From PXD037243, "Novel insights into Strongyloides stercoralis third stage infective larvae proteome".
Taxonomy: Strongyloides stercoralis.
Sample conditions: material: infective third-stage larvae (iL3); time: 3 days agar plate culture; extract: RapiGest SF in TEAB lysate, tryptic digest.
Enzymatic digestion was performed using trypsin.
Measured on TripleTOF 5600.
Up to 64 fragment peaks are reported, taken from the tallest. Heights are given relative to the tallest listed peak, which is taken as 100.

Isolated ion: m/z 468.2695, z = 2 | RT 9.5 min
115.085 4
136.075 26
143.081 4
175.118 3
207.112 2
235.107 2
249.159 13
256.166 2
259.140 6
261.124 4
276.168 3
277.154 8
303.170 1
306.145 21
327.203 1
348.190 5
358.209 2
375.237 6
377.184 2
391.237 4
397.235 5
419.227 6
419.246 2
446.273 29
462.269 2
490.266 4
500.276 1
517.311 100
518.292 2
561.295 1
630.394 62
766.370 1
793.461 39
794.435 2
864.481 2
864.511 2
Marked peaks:
  115.09 a2
  136.08 imm Y
  143.08 b2
  175.12 y1
  207.11 AY-CO internal
  235.11 AY internal
  249.16 YL-CO internal
  256.17 LAA internal
  259.14 y2-NH3
  276.17 y2
  277.15 YL internal
  306.15 b3
  348.19 AYL internal
  358.21 y3-NH3
  375.24 y3
  391.24 a4
  397.24 y7++
  419.23 b4
  446.27 y4
  462.27 a5
  490.27 b5
  500.28 y5-NH3
  517.31 y5
  561.30 b6
  630.39 y6
  793.46 y7
  864.48 y8
Suggested sequence: AAYLAAVTR, 0.99
Modifications: none
Monoisotopic mass: 934.5236 Da
Precursor error: +0.9 ppm
Share of listed intensity explained: 96%
Cleavages seen: 8 of 8
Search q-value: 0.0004
Precursor neutral mass: 934.524 Da
Order taken from the database: none